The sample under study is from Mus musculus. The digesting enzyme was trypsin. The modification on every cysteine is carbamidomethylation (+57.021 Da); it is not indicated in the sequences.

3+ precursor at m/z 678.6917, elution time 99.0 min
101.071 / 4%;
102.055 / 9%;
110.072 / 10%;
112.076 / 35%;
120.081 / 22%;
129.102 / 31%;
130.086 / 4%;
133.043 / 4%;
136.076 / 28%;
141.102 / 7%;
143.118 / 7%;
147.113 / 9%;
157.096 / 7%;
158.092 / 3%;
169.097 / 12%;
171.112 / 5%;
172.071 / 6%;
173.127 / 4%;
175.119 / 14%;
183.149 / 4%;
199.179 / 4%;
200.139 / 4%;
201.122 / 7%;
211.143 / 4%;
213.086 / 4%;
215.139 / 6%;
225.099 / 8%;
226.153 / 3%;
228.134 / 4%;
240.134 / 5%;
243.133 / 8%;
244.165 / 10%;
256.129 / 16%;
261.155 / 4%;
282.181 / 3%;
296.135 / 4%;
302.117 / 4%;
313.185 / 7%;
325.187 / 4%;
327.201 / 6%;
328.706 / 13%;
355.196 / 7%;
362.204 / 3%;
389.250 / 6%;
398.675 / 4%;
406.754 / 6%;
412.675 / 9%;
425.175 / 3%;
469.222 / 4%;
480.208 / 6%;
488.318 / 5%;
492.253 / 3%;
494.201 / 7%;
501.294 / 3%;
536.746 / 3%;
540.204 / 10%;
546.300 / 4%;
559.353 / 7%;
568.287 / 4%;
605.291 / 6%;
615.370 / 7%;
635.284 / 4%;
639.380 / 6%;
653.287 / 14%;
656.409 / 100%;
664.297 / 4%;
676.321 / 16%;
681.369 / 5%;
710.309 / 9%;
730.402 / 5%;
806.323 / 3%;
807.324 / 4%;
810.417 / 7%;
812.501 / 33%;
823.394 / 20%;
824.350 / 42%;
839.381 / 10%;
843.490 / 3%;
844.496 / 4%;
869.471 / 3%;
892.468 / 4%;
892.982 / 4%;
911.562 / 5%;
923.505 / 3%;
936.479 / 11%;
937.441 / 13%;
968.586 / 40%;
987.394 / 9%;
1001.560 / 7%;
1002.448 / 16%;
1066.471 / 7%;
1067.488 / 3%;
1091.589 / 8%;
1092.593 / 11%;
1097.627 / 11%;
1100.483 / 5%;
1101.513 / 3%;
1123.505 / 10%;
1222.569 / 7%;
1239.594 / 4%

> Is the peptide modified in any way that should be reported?
Yes, it carries formylation on K13.

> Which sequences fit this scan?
{"SHAEDLGNLEGVK[+27.9949]PAVLTR": 0.90}

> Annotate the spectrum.
102.055: E immonium | 110.072: H immonium | 129.102: GV-CO internal | 141.102: PA-CO internal | 143.118: LG-CO internal | 157.096: GV internal | 158.092: y1-NH3 | 169.097: PA internal | 171.112: LG internal | 172.071: GN internal | 175.119: y1 | 200.139: NL-CO internal | 215.139: LT internal | 225.099: b2 | 228.134: NL internal | 243.133: LE internal | 296.135: b3 | 313.185: GVK[+27.9949] internal | 325.187: K[+27.9949]PA internal | 328.706: y6++ | 389.250: y3 | 406.754: y7++ | 412.675: b8++ | 425.175: b4 | 469.222: b9++ | 488.318: y4 | 540.204: b5 | 559.353: y5 | 635.284: b6-H2O | 639.380: y6-NH3 | 653.287: b6 | 656.409: y6 | 710.309: b7 | 807.324: b8-NH3 | 812.501: y7 | 824.350: b8 | 911.562: y8 | 937.441: b9 | 968.586: y9 | 1066.471: b10 | 1097.627: y10 | 1123.505: b11 | 1222.569: b12

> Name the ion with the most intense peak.
m/z 656.409 corresponds to y6, i.e. the last 6 residues (PAVLTR), charge 1+.

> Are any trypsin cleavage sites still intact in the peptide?
No missed cleavages.

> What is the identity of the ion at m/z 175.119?
The ion observed at m/z 175.119 is y1. It represents the last residue (R), charge 1+.

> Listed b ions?
b2, b3, b4, b5, b6, b7, b8, b9, b10, b11 and b12.